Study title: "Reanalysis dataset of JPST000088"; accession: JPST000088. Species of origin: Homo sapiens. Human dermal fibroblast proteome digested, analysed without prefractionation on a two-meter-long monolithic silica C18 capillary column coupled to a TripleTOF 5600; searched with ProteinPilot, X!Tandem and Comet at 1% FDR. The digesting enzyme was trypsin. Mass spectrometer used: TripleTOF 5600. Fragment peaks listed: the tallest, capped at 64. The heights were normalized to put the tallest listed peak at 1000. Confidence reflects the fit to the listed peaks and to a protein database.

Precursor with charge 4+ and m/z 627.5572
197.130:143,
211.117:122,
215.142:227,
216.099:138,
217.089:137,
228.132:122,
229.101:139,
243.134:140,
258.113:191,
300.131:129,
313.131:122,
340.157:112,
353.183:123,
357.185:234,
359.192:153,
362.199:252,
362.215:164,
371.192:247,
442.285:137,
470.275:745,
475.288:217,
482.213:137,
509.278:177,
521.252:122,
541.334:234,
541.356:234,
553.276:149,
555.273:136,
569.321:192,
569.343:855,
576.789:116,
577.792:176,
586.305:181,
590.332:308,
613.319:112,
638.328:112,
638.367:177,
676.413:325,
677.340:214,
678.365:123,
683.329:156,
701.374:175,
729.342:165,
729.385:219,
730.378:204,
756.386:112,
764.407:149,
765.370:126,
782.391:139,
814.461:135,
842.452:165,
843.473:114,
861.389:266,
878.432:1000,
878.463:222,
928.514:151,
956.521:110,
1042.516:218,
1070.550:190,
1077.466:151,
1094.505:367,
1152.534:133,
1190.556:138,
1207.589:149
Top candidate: RAELVC[Carbamidomethyl]LNNTEISENSSDLSQK
Conf.: high, 99%
Next best: none close
Precursor mass error: +1.1 ppm
Explained intensity: 51%
Bond coverage: 14 of 21
Source protein: Ankycorbin (RAI14, Q9P0K7)
Protein's organism: Homo sapiens
Neutral mass: 2506.200 Da
Peaks accounted for: 211.12 (b2-NH3), 215.14 (EL-CO internal), 216.10 (NT internal), 243.13 (EL internal), 340.16 (b3-NH3), 357.19 (b3), 362.20 (y3), 470.28 (b4), 475.29 (y4), 569.34 (b5), 577.79 (b10-NH3^2+), 586.31 (b10^2+), 677.34 (y6), 729.39 (b6), 814.46 (a7), 842.45 (b7), 861.39 (y8-NH3), 878.43 (y8), 928.51 (a8), 956.52 (b8), 1070.55 (b9), 1077.47 (y10-NH3), 1094.51 (y10), 1190.56 (y11-NH3), 1207.59 (y11)